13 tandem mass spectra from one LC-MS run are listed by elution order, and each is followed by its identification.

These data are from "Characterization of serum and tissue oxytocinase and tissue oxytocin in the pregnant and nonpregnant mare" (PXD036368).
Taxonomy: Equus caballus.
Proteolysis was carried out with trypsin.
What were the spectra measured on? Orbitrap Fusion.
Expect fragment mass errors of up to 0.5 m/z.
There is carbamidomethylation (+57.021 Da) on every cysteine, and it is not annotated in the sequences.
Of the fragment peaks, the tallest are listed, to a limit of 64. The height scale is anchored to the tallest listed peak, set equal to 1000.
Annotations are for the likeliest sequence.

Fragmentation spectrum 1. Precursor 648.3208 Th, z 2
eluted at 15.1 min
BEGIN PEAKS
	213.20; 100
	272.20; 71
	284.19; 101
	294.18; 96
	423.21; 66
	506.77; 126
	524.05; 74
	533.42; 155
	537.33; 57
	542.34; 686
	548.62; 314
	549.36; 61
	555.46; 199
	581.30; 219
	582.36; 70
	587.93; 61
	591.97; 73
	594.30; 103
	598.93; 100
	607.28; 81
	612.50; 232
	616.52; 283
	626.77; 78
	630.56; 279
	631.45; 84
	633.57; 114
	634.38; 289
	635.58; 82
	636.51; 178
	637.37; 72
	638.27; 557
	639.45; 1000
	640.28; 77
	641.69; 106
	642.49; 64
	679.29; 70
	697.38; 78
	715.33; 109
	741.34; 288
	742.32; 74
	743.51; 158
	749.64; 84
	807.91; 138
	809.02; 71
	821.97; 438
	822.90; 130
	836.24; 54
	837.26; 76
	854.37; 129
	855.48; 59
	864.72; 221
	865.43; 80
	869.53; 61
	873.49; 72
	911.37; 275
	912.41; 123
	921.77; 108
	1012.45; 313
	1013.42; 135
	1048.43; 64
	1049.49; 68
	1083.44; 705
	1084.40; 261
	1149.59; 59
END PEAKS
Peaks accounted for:
p-H2O^2 639.45
y10 1083.44
y10^2 542.34
y9 1012.45
y6 741.34
y8 911.37
y10+i 1084.40
y5 581.30
b6 555.46
y10-H2O^2 533.42
y9+i 1013.42
y7 854.37
y9^2 506.77
y8+i 912.41
b7 715.33
b3 284.19
b2 213.20
y2 294.18
b7-H2O 697.38
y7-NH3 837.26
y6+i 742.32
y11^2 591.97
b9 873.49
y5+i 582.36
y3 423.21
b11 1149.59
b6-H2O 537.33
Ranked matches:
- IVATGLCGTEM[+15.9949]K	99%

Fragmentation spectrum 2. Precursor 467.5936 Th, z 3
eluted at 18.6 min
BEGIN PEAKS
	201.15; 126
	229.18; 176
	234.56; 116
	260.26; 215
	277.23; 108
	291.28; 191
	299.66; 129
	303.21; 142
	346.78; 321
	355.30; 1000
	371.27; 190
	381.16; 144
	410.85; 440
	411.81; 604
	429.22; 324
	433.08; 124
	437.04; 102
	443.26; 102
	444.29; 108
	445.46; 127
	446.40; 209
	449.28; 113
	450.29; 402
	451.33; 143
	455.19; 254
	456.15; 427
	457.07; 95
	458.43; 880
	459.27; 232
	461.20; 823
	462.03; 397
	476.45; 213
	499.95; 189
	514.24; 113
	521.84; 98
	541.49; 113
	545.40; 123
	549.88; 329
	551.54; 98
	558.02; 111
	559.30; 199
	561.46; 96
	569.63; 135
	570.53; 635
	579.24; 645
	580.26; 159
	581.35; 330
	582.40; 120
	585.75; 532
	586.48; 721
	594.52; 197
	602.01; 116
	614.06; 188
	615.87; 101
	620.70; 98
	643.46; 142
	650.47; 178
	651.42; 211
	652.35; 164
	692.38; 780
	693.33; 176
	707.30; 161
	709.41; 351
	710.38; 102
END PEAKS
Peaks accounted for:
b6^2 355.30
y5 692.38
y4 579.24
b7^2 411.81
y6^2 410.85
y3 450.29
b6 709.41
b5 581.35
b9^2 549.88
y5^2 346.78
b8^2 476.45
b5^2 291.28
b3 371.27
b10^2 or y10-H2O^2 614.06
y5+i 693.33
y4+i 580.26
y3+i 451.33
y2 303.21
b5+i 582.40
b6+i 710.38
Ranked matches:
- RLTPLQLEM[+15.9949]QR	99%

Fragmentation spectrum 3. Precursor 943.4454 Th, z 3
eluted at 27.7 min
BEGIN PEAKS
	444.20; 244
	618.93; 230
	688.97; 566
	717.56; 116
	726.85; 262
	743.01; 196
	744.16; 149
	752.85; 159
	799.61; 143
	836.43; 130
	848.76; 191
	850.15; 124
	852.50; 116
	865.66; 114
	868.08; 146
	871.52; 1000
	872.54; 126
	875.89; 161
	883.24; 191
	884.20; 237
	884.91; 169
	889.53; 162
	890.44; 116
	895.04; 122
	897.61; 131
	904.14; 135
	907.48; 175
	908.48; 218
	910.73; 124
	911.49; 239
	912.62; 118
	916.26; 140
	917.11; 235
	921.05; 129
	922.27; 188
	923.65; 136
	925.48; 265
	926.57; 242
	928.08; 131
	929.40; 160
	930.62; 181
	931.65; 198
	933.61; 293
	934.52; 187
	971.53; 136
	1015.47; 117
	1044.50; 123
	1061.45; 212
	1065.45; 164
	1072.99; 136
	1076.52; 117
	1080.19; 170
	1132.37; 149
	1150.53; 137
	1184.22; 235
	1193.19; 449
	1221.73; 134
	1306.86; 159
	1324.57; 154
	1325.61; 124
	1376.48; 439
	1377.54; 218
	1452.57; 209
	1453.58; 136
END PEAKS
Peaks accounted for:
y24^3 871.52
y13^2 688.97
b22^2 1193.19
y13 1376.48
b13^2 726.85
y4 444.20
y13+i 1377.54
y10 1061.45
b13 1452.57
b15^2 848.76
y20^2 1080.19
b10-NH3 1065.45
y24^2 1306.86
y14^2 752.85
b12 1324.57
y11 1132.37
b13+i 1453.58
b23^2 1221.73
b12+i 1325.61
y19^2 1015.47
Ranked matches:
- SEPVKEEGPELEQPFAQDTSSVGPDR	90%

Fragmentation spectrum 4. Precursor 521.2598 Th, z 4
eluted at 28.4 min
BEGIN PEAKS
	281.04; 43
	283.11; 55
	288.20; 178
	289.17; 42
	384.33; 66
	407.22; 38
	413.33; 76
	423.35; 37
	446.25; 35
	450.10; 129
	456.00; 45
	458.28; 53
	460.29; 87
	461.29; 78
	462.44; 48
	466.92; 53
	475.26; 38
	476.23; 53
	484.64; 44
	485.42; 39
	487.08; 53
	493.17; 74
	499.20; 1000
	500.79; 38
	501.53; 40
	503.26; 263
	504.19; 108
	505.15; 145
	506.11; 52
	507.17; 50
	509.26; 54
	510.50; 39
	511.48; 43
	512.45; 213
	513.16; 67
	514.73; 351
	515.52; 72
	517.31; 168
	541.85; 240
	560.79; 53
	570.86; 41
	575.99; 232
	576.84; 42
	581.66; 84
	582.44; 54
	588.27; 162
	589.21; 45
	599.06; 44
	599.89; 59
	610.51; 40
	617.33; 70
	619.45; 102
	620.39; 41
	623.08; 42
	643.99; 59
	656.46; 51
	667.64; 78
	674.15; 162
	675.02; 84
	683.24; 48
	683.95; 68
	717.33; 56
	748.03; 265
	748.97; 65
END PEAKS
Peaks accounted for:
b13^3 499.20
y10-H2O^2 or y10-NH3^2 514.73
b13^2 748.03
b15^3 541.85
b10^2 575.99
y2 288.20
y5 517.31
y6 588.27
b11^2 619.45
y4 460.29
y7 717.33
Ranked matches:
- HQHM[+15.9949]GAVFLLSQEAGGDLR	99%

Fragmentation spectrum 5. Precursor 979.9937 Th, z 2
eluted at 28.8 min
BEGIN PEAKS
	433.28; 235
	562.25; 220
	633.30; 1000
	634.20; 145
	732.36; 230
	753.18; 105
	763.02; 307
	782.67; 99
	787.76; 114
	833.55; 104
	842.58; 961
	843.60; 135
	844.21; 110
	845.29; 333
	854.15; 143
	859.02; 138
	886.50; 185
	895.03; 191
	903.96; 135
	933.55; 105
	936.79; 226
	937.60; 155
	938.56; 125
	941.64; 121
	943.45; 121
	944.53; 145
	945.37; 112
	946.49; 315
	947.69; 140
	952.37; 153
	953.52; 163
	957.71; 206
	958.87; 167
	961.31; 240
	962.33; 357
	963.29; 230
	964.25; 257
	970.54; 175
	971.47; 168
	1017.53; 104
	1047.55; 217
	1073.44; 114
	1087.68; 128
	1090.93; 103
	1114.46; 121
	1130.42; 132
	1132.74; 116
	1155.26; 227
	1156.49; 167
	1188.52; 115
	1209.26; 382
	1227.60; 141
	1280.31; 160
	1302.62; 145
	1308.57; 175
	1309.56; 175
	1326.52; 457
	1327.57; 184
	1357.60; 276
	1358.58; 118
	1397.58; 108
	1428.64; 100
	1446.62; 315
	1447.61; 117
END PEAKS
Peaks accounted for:
y6 633.30
b13 1326.52
y8 845.29
y14 1446.62
y4 433.28
y7 732.36
y5 562.25
y17^2 895.03
b9 886.50
b13+i 1327.57
b13-NH3 1309.56
y6+i 634.20
y12 1302.62
y18^2 944.53
b12 1227.60
b11 1114.46
y14+i 1447.61
y11 1188.52
y10 1073.44
b14 1397.58
y14-H2O 1428.64
Ranked matches:
- AVTLQGSNDVELVAEGNSR	99%

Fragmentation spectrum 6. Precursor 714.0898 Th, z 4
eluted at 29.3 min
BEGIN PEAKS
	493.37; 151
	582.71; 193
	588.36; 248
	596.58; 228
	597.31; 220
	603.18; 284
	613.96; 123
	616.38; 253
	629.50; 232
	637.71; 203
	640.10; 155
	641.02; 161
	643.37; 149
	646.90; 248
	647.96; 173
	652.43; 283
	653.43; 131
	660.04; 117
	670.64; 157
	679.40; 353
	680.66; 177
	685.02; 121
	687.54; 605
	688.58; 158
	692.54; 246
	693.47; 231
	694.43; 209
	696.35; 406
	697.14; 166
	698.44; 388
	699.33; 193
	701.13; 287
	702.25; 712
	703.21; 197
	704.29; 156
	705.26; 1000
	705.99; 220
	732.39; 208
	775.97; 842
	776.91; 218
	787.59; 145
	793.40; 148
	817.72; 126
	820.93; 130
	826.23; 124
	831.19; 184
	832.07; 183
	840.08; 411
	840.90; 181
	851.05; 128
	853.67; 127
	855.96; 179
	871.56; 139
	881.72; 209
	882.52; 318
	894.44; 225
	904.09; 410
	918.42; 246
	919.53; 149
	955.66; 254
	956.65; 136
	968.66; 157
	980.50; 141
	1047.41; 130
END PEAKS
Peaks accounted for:
y12^2 775.97
y13^2 840.08
y14^2 904.09
b10^2 652.43
y5 692.54
b7 918.42
y7 894.44
b6 732.39
y15^2 968.66
b7+i 919.53
y6 793.40
b15^2 980.50
b8 1047.41
Ranked matches:
- IKDM[+15.9949]DLWEQQEEERITTM[+15.9949]QLER	99%

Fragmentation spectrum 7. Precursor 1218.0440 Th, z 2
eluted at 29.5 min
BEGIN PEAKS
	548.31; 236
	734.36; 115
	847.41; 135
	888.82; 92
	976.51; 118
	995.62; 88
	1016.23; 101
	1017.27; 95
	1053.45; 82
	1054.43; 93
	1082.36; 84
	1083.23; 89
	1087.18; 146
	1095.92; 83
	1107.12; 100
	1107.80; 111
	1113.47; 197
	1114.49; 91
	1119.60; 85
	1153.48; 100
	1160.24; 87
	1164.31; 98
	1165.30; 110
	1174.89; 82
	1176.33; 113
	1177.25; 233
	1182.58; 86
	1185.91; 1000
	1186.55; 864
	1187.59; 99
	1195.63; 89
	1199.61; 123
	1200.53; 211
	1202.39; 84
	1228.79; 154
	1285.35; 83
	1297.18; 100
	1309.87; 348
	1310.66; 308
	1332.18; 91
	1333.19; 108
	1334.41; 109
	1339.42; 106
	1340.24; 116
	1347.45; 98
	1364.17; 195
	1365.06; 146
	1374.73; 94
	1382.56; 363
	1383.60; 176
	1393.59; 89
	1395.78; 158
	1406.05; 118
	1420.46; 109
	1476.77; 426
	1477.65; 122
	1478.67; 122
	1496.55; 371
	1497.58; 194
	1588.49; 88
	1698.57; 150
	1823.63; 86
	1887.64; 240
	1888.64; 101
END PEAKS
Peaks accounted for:
y13 1496.55
y12 1382.56
b17 1887.64
y4 548.31
y9 1113.47
y13+i 1497.58
y12+i 1383.60
y15 1698.57
y7 847.41
y8 976.51
y6 734.36
b17+i 1888.64
y9+i 1114.49
b14 1588.49
y11 1285.35
b9 1053.45
Ranked matches:
- IYAM[+15.9949]EISDNPGDHELGEPEFR	99%

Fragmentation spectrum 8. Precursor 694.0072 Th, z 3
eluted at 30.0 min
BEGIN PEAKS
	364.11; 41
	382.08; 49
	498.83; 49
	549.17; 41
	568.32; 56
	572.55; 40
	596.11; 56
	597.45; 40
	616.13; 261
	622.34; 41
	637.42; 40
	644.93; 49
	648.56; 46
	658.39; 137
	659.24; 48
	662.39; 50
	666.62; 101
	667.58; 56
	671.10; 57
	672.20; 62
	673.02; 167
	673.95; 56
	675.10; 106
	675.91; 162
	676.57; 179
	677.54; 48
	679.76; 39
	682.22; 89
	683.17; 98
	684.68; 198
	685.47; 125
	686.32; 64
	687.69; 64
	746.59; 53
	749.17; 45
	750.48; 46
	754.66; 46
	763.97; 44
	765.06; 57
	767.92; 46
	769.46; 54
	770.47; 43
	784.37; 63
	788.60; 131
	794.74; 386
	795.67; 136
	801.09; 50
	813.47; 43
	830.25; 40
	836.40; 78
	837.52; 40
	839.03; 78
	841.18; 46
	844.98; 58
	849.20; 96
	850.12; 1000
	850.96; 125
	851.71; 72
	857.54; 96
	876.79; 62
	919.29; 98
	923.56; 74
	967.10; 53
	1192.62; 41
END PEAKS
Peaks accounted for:
y16^2 850.12
y17^3 616.13
y13^2 684.68
b17^2 919.29
y17^2 923.56
y7 784.37
y18^2 967.10
b3 382.08
y9^2 498.83
b3-H2O 364.11
Ranked matches:
- FSM[+15.9949]PSFKGEGPDVDVNLPK	99%

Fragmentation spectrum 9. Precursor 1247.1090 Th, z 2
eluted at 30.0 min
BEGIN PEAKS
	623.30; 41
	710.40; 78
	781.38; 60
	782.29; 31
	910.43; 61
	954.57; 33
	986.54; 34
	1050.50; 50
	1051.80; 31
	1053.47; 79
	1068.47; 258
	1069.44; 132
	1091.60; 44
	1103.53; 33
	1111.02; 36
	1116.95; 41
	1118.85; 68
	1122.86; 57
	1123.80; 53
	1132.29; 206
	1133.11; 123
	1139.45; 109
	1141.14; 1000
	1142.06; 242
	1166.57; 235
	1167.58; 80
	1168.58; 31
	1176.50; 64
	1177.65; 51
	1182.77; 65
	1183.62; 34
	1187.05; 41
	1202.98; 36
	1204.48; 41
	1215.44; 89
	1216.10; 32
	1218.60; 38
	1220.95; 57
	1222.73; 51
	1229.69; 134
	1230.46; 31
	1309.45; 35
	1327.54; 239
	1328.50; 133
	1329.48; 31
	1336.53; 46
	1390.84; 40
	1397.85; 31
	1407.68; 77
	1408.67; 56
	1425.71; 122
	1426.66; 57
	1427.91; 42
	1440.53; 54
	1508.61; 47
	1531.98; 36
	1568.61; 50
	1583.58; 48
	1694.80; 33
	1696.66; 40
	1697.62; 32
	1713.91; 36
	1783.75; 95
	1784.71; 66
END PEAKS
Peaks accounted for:
y23^2 1141.14
y11 1068.47
y14 1327.54
b11 1166.57
y23-H2O^2 1132.29
y14+i 1328.50
y11+i 1069.44
b14 1425.71
y12 1139.45
y18 1783.75
b11+i 1167.58
b10 1053.47
b14-H2O 1407.68
y18+i 1784.71
y9 910.43
y8 781.38
b14+i 1426.66
y15 1440.53
y16 1568.61
y11-H2O 1050.50
y6 623.30
y17 1696.66
y14-H2O 1309.45
b17-H2O 1694.80
y17+i 1697.62
y8+i 782.29
Ranked matches:
- VIPATDLSQQISTAGTEASGTGNM[+15.9949]K	99%

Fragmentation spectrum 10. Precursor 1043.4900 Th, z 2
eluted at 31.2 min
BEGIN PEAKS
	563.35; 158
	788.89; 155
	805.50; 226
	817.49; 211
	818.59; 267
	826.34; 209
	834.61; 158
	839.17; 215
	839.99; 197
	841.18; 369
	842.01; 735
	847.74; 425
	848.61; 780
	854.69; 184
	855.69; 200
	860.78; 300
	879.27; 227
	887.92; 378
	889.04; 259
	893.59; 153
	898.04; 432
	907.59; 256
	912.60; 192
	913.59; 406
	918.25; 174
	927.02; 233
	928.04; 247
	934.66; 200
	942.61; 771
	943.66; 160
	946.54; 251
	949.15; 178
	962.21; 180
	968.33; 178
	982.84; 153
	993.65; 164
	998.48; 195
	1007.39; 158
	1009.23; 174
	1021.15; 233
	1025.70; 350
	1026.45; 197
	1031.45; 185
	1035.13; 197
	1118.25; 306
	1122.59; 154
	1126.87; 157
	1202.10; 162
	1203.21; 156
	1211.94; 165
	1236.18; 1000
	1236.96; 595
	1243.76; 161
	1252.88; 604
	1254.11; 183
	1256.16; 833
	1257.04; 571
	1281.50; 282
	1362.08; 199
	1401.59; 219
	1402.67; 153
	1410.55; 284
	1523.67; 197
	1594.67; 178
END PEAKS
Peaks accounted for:
y11 1118.25
b12 1410.55
b11 1281.50
y8 805.50
b7 839.17
b13 1523.67
b14 1594.67
b8 968.33
y6 563.35
Ranked matches:
- [-17.0265]-QAQQERDELAEEIANSSGK	99%

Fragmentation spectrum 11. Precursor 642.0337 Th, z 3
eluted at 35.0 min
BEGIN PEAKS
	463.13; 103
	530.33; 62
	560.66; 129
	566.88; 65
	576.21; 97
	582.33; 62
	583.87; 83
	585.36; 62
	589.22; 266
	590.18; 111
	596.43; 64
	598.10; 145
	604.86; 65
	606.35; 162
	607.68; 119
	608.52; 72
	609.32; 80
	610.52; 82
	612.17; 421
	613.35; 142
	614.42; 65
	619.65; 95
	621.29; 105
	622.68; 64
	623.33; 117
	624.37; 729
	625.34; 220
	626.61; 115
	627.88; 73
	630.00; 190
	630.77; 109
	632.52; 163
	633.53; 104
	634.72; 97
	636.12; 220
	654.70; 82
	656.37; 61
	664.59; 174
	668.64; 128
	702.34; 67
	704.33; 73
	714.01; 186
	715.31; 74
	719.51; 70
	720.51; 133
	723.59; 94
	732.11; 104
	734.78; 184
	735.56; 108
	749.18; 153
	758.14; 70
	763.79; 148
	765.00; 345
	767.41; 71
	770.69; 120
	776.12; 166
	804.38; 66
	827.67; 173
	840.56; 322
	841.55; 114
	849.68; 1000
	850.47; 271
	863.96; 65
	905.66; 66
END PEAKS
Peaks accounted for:
y16^2 849.68
b12^2 612.17
y16-H2O^2 840.56
y5 589.22
b13^2 668.64
y14^2 770.69
y5+i 590.18
y6 702.34
b7 656.37
Ranked matches:
- LIGTATVPLKDLIGDQNR	90%

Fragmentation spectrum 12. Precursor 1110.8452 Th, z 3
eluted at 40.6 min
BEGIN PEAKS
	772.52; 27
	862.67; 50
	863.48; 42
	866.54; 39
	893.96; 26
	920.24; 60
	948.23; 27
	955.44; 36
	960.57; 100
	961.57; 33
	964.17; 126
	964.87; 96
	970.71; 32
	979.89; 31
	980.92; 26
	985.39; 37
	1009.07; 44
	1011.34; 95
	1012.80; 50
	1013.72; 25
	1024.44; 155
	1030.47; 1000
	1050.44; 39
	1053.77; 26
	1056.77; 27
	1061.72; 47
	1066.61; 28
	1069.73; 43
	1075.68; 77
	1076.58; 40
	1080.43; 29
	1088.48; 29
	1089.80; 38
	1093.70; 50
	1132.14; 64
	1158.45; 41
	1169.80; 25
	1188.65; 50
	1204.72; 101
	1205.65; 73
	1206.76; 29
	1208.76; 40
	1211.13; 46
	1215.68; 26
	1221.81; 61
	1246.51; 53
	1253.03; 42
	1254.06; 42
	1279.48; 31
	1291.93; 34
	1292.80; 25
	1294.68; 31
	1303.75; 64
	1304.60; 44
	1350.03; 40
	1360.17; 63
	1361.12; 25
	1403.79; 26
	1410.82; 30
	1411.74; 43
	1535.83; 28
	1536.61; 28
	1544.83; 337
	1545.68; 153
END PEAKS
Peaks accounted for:
y28^3 1030.47
y28^2 1544.83
y17^2 960.57
y18^2 1011.34
y20^2 1132.14
y23^2 1303.75
y24^2 1360.17
y21^2 1188.65
b13 1411.74
b9 955.44
y25^2 1410.82
Ranked matches:
- NQPGNTLTEILETPATAQQEVDHATDM[+15.9949]M[+15.9949]SR	90%

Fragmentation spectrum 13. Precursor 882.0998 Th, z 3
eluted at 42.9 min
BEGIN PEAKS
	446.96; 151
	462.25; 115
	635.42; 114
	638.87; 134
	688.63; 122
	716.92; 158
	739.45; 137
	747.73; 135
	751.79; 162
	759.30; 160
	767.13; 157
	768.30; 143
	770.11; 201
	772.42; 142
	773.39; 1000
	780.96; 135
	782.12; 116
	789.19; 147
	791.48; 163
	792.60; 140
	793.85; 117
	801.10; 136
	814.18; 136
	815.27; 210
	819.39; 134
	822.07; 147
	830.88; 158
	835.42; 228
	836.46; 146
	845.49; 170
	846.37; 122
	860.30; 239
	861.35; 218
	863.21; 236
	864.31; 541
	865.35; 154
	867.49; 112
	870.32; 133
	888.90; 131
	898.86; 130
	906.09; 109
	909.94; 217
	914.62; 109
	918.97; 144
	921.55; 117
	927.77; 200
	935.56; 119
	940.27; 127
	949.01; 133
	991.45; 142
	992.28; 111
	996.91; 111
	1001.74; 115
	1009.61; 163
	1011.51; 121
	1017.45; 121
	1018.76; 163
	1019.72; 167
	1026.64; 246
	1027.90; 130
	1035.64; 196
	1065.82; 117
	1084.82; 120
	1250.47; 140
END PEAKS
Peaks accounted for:
y7-H2O or b7-NH3 773.39
y17^2 864.31
b14^2 770.11
b18^2 or y18^2 927.77
y7 791.48
b7-H2O 772.42
b12^2 638.87
y20^2 1027.90
b13^2 688.63
b20^2 1011.51
y21^2 1084.82
y12^2 635.42
Ranked matches:
- LAYEISLQEASAVYGGNSPASM[+15.9949]LTR	90%